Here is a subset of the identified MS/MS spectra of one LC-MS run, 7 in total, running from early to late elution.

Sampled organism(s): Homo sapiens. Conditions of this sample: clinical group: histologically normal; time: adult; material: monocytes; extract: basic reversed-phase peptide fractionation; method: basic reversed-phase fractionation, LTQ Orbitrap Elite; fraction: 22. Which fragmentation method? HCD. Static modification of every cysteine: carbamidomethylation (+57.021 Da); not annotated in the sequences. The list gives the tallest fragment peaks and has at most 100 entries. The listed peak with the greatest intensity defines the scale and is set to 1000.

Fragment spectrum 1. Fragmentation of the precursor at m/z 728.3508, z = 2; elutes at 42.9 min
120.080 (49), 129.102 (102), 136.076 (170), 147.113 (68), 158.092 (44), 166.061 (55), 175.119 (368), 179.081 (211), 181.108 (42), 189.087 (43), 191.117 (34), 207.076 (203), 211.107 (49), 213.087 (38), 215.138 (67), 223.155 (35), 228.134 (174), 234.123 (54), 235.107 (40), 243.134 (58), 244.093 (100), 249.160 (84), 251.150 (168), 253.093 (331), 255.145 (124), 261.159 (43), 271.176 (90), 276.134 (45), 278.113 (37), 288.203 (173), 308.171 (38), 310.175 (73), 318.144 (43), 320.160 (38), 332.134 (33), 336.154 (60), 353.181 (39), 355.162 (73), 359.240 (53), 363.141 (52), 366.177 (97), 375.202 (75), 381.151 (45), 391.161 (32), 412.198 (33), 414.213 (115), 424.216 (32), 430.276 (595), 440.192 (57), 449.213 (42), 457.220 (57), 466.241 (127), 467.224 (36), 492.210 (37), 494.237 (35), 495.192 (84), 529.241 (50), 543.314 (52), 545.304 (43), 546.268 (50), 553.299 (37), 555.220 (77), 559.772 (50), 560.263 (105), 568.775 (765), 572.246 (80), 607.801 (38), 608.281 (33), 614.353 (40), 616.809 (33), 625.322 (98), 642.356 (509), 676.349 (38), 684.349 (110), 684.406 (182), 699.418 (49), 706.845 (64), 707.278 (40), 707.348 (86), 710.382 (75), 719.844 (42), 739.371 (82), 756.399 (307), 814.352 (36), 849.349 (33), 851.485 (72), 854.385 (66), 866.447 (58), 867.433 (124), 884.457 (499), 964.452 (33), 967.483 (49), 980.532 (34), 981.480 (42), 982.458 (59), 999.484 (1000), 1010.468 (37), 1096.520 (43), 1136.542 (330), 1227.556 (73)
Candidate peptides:
1. (+43.01)-YLHDQNPDAALR | secure, 99%
Modified residues: carbamylation on the N-terminus; Calculated monoisotopic mass: 1454.6902 Da; Share of listed intensity explained: 67%; Protein's organism: Homo sapiens; Order not fixed by the main ion series: none
Fragment assignments: 175.119 [y1 +R]; 288.203 [y2 +L]; 359.240 [y3 +A]; 430.276 [y4 +A]; 545.304 [y5 +D]; 642.356 [y6 +P]; 756.399 [y7 +N]; 884.457 [y8 +Q]; 999.484 [y9 +D]; 1136.542 [y10 +H]; 568.775 [y10++]; 625.322 [y11++ +L]; 207.076 [b1 +(+43.01)-Y]; 320.160 [b2 +L]; 457.220 [b3 +H]; 572.246 [b4 +D]; 814.352 [b6 +QN]; 158.092 [y1-NH3]; 271.176 [y2-NH3]; 739.371 [y7-NH3]; 866.447 [y8-H2O]; 867.433 [y8-NH3]; 981.480 [y9-H2O]; 982.458 [y9-NH3]; 559.772 [y10-H2O++]; 560.263 [y10-NH3++]; 616.809 [y11-NH3++]; 179.081 [a1]; 719.844 [precursor-NH3++]; 213.087 [internal PD]; 223.155 [internal LH-CO]; 244.093 [internal DQ]; 251.150 [internal LH]; 253.093 [internal HD]; 355.162 [internal PDAA]; 366.177 [internal LHD]; 381.151 [internal HDQ]; 494.237 [internal LHDQ]; 495.192 [internal HDQN]; 136.076 [immonium Y]

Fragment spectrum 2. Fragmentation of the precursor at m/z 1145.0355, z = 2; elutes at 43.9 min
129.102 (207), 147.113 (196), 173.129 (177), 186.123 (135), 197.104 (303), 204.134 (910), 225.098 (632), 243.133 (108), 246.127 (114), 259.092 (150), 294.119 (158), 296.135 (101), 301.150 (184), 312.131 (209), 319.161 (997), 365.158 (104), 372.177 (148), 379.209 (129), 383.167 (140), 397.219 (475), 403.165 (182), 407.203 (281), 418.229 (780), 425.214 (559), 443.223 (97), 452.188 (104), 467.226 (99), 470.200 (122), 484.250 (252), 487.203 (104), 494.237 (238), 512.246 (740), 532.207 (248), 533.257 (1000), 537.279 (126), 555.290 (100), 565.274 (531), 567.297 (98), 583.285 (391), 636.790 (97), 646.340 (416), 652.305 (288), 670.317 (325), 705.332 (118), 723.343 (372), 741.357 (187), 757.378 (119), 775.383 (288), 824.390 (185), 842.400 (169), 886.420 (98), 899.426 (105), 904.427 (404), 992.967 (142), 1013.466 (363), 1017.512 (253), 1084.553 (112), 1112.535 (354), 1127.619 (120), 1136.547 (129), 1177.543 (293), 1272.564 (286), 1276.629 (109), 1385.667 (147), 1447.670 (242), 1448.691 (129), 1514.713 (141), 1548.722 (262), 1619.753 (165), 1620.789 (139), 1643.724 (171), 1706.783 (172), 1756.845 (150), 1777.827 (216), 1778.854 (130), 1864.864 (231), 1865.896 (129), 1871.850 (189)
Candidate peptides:
1. SISHSASATGNVCIEEIDVDGK | secure, 99%
Modified residues: only the fixed ones; Calculated monoisotopic mass: 2288.0591 Da; Share of listed intensity explained: 86%; Protein's organism: Homo sapiens; Order not fixed by the main ion series: S1-H4
Fragment assignments: 147.113 [y1 +K]; 204.134 [y2 +G]; 319.161 [y3 +D]; 418.229 [y4 +V]; 533.257 [y5 +D]; 646.340 [y6 +I]; 775.383 [y7 +E]; 904.427 [y8 +E]; 1017.512 [y9 +I]; 1177.543 [y10 +C]; 1447.670 [y13 +GNV]; 1548.722 [y14 +T]; 1619.753 [y15 +A]; 1706.783 [y16 +S]; 1777.827 [y17 +A]; 1864.864 [y18 +S]; 425.214 [b4]; 512.246 [b5 +S]; 583.285 [b6 +A]; 670.317 [b7 +S]; 741.357 [b8 +A]; 842.400 [b9 +T]; 899.426 [b10 +G]; 1013.466 [b11 +N]; 1112.535 [b12 +V]; 1272.564 [b13 +C]; 636.790 [b13++]; 1643.724 [b16 +IEE]; 1871.850 [b18 +ID]; 129.102 [y1-H2O]; 186.123 [y2-H2O]; 301.150 [y3-H2O]; 757.378 [y7-H2O]; 886.420 [y8-H2O]; 407.203 [b4-H2O]; 494.237 [b5-H2O]; 565.274 [b6-H2O]; 652.305 [b7-H2O]; 723.343 [b8-H2O]; 824.390 [b9-H2O]; 173.129 [a2]; 397.219 [a4]; 484.250 [a5]; 555.290 [a6]; 197.104 [internal SH-CO]; 225.098 [internal SH]; 243.133 [internal IE]; 259.092 [internal EE]; 294.119 [internal SHS-H2O]; 296.135 [internal HSA]; 312.131 [internal SHS]; 372.177 [internal IEE]; 383.167 [internal SHSA]; 403.165 [internal CIE]; 487.203 [internal EEID]; 532.207 [internal CIEE]

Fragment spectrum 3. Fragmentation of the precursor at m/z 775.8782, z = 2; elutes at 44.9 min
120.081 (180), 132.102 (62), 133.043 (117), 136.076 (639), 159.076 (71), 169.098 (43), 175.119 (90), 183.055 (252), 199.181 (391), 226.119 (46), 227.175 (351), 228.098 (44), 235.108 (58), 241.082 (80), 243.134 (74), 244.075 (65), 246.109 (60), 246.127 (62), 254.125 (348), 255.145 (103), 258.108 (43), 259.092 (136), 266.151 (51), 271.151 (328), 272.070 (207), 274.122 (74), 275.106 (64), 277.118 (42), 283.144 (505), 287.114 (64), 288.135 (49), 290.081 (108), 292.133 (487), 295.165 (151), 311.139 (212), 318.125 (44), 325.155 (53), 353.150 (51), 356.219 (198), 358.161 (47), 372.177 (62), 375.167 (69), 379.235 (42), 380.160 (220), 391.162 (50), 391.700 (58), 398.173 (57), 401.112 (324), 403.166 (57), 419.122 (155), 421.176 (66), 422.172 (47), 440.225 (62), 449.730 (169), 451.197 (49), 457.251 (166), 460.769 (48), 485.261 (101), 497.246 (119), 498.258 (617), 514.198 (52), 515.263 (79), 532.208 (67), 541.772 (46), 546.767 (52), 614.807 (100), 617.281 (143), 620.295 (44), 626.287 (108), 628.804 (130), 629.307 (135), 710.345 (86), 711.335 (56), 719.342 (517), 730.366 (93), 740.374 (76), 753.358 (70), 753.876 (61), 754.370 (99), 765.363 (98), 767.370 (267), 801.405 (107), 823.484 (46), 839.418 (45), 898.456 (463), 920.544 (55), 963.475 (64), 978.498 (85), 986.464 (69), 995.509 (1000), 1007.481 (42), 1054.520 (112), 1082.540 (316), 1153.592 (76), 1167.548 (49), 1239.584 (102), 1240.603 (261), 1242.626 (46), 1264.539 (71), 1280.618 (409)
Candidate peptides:
1. YFSASPPALCPQGR | secure, 99%
Modified residues: only the fixed ones; Calculated monoisotopic mass: 1549.7347 Da; Share of listed intensity explained: 42%; Protein's organism: Homo sapiens; Order not fixed by the main ion series: Y1-F2, P11-G13
Fragment assignments: 175.119 [y1 +R]; 457.251 [y4 +PQG]; 617.281 [y5 +C]; 730.366 [y6 +L]; 801.405 [y7 +A]; 898.456 [y8 +P]; 449.730 [y8++]; 995.509 [y9 +P]; 498.258 [y9++]; 1082.540 [y10 +S]; 541.772 [y10++]; 1240.603 [y12 +SA]; 311.139 [b2 +YF]; 398.173 [b3 +S]; 440.225 [y4-NH3]; 380.160 [b3-H2O]; 451.197 [b4-H2O]; 283.144 [a2]; 159.076 [internal SA]; 169.098 [internal PA]; 226.119 [internal PQ]; 228.098 [internal SAS-H2O]; 235.108 [internal FS]; 246.109 [internal SAS]; 246.127 [internal LC-CO]; 266.151 [internal PPA]; 274.122 [internal LC]; 379.235 [internal PPAL]; 120.081 [immonium F]; 133.043 [immonium C(cam)]; 136.076 [immonium Y]

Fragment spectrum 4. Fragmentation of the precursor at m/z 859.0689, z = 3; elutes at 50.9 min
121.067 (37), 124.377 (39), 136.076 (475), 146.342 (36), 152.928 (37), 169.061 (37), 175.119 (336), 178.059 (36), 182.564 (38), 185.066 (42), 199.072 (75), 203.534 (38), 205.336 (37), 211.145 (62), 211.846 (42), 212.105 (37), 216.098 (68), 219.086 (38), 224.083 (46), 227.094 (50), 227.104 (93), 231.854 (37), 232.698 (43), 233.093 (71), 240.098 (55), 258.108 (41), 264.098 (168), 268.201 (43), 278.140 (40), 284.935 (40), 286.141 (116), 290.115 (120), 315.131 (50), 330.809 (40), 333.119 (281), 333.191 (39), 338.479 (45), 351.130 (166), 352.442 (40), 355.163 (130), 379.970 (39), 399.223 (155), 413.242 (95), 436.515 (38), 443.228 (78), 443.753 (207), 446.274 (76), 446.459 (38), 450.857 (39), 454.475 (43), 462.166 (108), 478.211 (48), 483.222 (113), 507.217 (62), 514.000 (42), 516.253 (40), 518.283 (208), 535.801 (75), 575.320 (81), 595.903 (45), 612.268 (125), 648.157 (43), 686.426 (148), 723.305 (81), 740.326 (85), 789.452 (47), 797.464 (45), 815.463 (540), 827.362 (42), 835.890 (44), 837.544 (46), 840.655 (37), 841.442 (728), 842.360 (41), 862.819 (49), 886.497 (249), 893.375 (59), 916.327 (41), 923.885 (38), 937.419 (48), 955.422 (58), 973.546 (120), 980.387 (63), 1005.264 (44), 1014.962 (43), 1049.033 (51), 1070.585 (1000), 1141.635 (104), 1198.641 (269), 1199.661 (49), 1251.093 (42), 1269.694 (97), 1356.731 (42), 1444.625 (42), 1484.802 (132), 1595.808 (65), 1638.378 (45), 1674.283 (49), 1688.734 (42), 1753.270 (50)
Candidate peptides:
1. (+43.01)-GYSEPEQQEGASAGAPSPTLELASR | secure, 99%
Modified residues: carbamylation on the N-terminus; Calculated monoisotopic mass: 2574.1834 Da; Share of listed intensity explained: 52%; Protein's organism: Homo sapiens; Order not fixed by the main ion series: G1-Y2, E4-E9, G10-A11, T19-L20, A23-S24
Fragment assignments: 175.119 [y1 +R]; 333.191 [y3 +AS]; 446.274 [y4 +L]; 575.320 [y5 +E]; 789.452 [y7 +TL]; 886.497 [y8 +P]; 443.753 [y8++]; 973.546 [y9 +S]; 1070.585 [y10 +P]; 535.801 [y10++]; 1141.635 [y11 +A]; 1198.641 [y12 +G]; 1269.694 [y13 +A]; 1356.731 [y14 +S]; 1484.802 [y16 +GA]; 264.098 [b2 +(+43.01)-GY]; 351.130 [b3 +S]; 1595.808 [y17-H2O]; 333.119 [b3-H2O]; 462.166 [b4-H2O]; 216.098 [internal GAS]; 227.104 [internal EP]; 240.098 [internal EQ-H2O]; 258.108 [internal EQ]; 286.141 [internal SPT]; 315.131 [internal QEG]; 355.163 [internal PEQ]; 399.223 [internal SPTL]; 483.222 [internal PEQQ]; 612.268 [internal PEQQE]; 136.076 [immonium Y]

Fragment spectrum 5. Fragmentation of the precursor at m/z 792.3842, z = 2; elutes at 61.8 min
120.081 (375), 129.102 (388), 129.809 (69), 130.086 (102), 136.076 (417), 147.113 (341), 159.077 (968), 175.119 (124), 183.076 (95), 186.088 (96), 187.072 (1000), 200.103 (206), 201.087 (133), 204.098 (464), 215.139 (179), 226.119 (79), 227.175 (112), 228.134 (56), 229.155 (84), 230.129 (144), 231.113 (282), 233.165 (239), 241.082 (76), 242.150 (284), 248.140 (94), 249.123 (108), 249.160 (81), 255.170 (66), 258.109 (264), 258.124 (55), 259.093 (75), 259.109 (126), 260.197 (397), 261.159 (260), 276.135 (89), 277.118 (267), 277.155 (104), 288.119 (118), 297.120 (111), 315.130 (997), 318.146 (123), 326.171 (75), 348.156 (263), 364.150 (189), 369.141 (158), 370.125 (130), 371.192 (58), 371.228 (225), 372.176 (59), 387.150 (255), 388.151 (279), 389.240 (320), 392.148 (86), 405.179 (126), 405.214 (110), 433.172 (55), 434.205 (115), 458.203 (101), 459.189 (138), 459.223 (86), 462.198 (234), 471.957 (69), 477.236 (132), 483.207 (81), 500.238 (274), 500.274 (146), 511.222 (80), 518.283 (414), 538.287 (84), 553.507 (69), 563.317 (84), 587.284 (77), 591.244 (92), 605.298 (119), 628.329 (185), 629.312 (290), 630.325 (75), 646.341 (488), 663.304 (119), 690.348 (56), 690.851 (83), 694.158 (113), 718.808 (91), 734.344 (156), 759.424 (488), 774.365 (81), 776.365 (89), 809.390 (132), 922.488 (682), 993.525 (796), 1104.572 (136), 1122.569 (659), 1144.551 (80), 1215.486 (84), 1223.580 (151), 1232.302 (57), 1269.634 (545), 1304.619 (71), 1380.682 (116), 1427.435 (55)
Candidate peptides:
1. DAQFEAYLQEELK | secure, 99%
Modified residues: none; Calculated monoisotopic mass: 1582.7515 Da; Share of listed intensity explained: 72%; Order not fixed by the main ion series: D1-A2
Fragment assignments: 147.113 [y1 +K]; 260.197 [y2 +L]; 389.240 [y3 +E]; 518.283 [y4 +E]; 646.341 [y5 +Q]; 759.424 [y6 +L]; 922.488 [y7 +Y]; 993.525 [y8 +A]; 1122.569 [y9 +E]; 1269.634 [y10 +F]; 187.072 [b2 +DA]; 315.130 [b3 +Q]; 462.198 [b4 +F]; 591.244 [b5 +E]; 129.102 [y1-H2O]; 130.086 [y1-NH3]; 371.228 [y3-H2O]; 500.274 [y4-H2O]; 628.329 [y5-H2O]; 629.312 [y5-NH3]; 690.348 [y11-H2O++]; 297.120 [b3-H2O]; 159.077 [a2]; 434.205 [a4]; 183.076 [internal EA-H2O]; 200.103 [internal AQ]; 201.087 [internal EA]; 241.082 [internal EE-H2O]; 242.150 [internal LQ]; 248.140 [internal QF-CO]; 249.123 [internal FE-CO]; 249.160 [internal YL-CO]; 258.109 [internal QE]; 259.093 [internal EE]; 259.109 [internal FE-H2O]; 276.135 [internal QF]; 277.118 [internal FE]; 277.155 [internal YL]; 348.156 [internal FEA]; 364.150 [internal EAY]; 369.141 [internal QEE-H2O]; 371.192 [internal LQE]; 372.176 [internal EEL]; 387.150 [internal QEE]; 405.179 [internal QFE]; 405.214 [internal YLQ]; 477.236 [internal EAYL]; 500.238 [internal LQEE]; 511.222 [internal FEAY]; 120.081 [immonium F]; 136.076 [immonium Y]; 690.851 [y11-H2O++ isotope]

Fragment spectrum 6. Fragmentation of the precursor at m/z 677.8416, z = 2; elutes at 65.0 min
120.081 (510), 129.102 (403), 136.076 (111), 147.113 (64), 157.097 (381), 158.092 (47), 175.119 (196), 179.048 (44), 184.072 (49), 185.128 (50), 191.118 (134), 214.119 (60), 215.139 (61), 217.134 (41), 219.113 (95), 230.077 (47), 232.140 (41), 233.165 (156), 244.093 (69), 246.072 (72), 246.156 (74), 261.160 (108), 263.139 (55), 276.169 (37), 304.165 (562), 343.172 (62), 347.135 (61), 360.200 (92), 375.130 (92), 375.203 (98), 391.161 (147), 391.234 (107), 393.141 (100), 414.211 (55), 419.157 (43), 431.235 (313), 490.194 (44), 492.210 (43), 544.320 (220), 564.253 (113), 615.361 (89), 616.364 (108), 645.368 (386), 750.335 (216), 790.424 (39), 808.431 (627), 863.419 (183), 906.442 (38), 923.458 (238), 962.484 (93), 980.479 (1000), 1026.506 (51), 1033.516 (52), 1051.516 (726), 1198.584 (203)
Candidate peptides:
1. (+43.01)-LFAGDYTIANAR | secure, 99%
Modified residues: carbamylation on the N-terminus; Calculated monoisotopic mass: 1353.6677 Da; Share of listed intensity explained: 77%; Protein's organism: Homo sapiens; Order not fixed by the main ion series: none
Fragment assignments: 175.119 [y1 +R]; 246.156 [y2 +A]; 360.200 [y3 +N]; 431.235 [y4 +A]; 544.320 [y5 +I]; 645.368 [y6 +T]; 808.431 [y7 +Y]; 923.458 [y8 +D]; 980.479 [y9 +G]; 1051.516 [y10 +A]; 1198.584 [y11 +F]; 157.097 [b1 +(+43.01)-L]; 304.165 [b2 +F]; 375.203 [b3 +A]; 158.092 [y1-NH3]; 343.172 [y3-NH3]; 790.424 [y7-H2O]; 414.211 [b4-H2O]; 906.442 [b8-H2O]; 129.102 [a1]; 276.169 [a2]; 185.128 [internal IA]; 191.118 [internal FA-CO]; 215.139 [internal TI]; 219.113 [internal FA]; 244.093 [internal AGD]; 391.161 [internal FAGD]; 120.081 [immonium F]; 136.076 [immonium Y]

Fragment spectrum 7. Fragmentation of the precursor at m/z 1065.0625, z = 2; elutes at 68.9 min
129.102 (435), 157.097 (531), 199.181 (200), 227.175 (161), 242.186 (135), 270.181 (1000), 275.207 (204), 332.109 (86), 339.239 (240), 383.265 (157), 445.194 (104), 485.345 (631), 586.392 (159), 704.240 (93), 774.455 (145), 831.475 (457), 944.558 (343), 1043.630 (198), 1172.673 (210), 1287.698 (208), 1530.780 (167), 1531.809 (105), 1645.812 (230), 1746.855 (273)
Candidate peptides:
1. (+43.01)-LLLTDDQDEVLGGMTPLKK | secure, 99%
Modified residues: carbamylation on the N-terminus; Calculated monoisotopic mass: 2128.1086 Da; Share of listed intensity explained: 97%; Protein's organism: Homo sapiens; Order not fixed by the main ion series: D6-Q7, G13-M14, P16-L17
Fragment assignments: 275.207 [y2 +KK]; 485.345 [y4 +PL]; 586.392 [y5 +T]; 774.455 [y7 +GM]; 831.475 [y8 +G]; 944.558 [y9 +L]; 1043.630 [y10 +V]; 1172.673 [y11 +E]; 1287.698 [y12 +D]; 1530.780 [y14 +DQ]; 1645.812 [y15 +D]; 1746.855 [y16 +T]; 157.097 [b1 +(+43.01)-L]; 270.181 [b2 +L]; 383.265 [b3 +L]; 129.102 [a1]; 242.186 [a2]; 199.181 [internal LL-CO]; 227.175 [internal LL]; 332.109 [internal TDD]; 339.239 [internal PLK]; 445.194 [internal LTDD]